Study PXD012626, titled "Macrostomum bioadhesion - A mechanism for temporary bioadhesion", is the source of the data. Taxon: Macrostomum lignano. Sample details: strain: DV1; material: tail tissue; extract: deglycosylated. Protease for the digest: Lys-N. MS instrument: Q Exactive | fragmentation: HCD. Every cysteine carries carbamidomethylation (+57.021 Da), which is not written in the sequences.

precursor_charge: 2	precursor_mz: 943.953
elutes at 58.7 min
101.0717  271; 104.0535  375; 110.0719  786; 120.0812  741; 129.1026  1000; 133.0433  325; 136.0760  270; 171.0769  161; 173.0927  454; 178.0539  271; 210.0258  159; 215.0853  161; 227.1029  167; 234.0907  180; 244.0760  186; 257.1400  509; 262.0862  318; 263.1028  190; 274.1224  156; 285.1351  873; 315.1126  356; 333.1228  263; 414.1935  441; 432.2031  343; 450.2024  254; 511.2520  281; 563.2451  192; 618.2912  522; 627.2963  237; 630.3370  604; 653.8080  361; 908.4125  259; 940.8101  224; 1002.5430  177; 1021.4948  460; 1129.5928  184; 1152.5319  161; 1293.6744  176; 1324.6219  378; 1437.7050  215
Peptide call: KSASGDFTNIMTAICTAV [high]
Chemical formula: C79H131N21O28S2
Theoretical neutral mass: 1885.8914 Da
Explained intensity: 38%
Annotation:
104.0535: immonium M
120.0812: immonium F
133.0433: immonium C(cam)
315.1126: CTA-H2O internal
333.1228: CTA internal
450.2024: y4
511.2520: b10^2+
618.2912: b12-H2O^2+
627.2963: b12^2+
653.8080: b13-H2O^2+
908.4125: b9
1021.4948: b10
1152.5319: b11
1324.6219: b13
1437.7050: b14